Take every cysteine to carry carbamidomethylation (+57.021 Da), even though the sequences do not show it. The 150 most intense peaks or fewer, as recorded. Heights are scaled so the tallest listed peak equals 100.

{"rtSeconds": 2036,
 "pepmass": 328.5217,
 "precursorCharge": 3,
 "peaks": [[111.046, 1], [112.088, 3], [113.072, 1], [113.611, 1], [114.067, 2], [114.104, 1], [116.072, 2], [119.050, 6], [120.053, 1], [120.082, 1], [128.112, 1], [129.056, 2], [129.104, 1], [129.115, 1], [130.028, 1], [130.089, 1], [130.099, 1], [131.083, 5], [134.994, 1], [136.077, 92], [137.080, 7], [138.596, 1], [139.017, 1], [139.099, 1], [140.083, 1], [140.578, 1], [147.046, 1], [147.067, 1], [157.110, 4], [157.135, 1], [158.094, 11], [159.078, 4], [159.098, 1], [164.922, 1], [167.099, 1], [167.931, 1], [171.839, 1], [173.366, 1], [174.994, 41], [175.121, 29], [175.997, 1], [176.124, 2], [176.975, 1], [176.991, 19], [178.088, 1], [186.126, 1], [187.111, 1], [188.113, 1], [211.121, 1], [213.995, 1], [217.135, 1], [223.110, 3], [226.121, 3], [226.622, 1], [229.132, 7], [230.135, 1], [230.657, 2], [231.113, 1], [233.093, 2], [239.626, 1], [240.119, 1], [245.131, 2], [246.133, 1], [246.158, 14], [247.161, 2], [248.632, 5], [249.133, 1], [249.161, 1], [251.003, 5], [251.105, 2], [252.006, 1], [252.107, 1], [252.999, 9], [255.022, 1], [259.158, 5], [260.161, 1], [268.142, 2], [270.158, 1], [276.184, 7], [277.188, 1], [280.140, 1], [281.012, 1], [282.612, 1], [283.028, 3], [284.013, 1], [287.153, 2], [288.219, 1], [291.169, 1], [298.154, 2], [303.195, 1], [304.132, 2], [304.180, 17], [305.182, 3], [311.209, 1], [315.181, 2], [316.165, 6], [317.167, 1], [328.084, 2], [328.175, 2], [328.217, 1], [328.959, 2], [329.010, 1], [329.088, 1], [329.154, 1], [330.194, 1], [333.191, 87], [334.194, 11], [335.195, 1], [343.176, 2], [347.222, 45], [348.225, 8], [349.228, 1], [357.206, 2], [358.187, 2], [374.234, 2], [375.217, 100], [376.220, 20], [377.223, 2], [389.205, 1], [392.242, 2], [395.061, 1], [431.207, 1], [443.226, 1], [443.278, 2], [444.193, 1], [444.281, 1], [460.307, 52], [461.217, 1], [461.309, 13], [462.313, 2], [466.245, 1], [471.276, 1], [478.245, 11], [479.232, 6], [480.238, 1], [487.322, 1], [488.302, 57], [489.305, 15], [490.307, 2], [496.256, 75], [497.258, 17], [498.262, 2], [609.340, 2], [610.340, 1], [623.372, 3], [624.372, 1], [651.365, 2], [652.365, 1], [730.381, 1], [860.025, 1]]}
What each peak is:
* 175.121 = y1
* 246.158 = y2
* 333.191 = y3
* 167.099 = y3 2+
* 496.256 = y4
* 248.632 = y4 2+
* 609.340 = y5
* 304.180 = b2
* 375.217 = b3
* 488.302 = b4
* 651.365 = b5
* 157.110 = y1-H2O
* 158.094 = y1-NH3
* 229.132 = y2-NH3
* 315.181 = y3-H2O
* 316.165 = y3-NH3
* 478.245 = y4-H2O
* 479.232 = y4-NH3
* 239.626 = y4-H2O 2+
* 240.119 = y4-NH3 2+
* 287.153 = b2-NH3
* 357.206 = b3-H2O
* 358.187 = b3-NH3
* 471.276 = b4-NH3
* 129.115 = a1
* 276.184 = a2
* 347.222 = a3
* 460.307 = a4
* 623.372 = a5
* 131.083 = int SA-CO
* 159.078 = int SA
* 223.110 = int YS-CO
* 233.093 = int YS-H2O
* 251.105 = int YS
* 112.088 = imm. R-NH3
* 120.082 = imm. F
* 136.077 = imm. Y
* 137.080 = imm. Y isotope
* 159.098 = y1-NH3 isotope
* 176.124 = y1 isotope
* 230.135 = y2-NH3 isotope
* 247.161 = y2 isotope
* 249.133 = y4 2+ isotope
* 252.107 = int YS isotope
* 277.188 = a2 isotope
* 305.182 = b2 isotope
* 317.167 = y3-NH3 isotope
* 334.194 = y3 isotope
* 335.195 = y3 2nd isotope
* 348.225 = a3 isotope
* 349.228 = a3 2nd isotope
* 376.220 = b3 isotope
* 377.223 = b3 2nd isotope
* 461.309 = a4 isotope
* 462.313 = a4 2nd isotope
* 480.238 = y4-NH3 isotope
* 489.305 = b4 isotope
* 490.307 = b4 2nd isotope
* 497.258 = y4 isotope
* 498.262 = y4 2nd isotope
* 610.340 = y5 isotope
* 624.372 = a5 isotope
* 652.365 = b5 isotope
Sequence: RFAIYSAR
Probability correct: 99%
PTMs: none | Formula: C45H70N14O11 | Mass error: +8.5 ppm | Matched intensity: 83% | Bond coverage: 6 of 7 | Species: Homo sapiens | Precursor neutral mass: 982.543 Da | Stretches of unproven order: R1-F2

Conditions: The sample was prepared from Homo sapiens. Digestion: trypsin. Tandem mass spectra were obtained by HCD.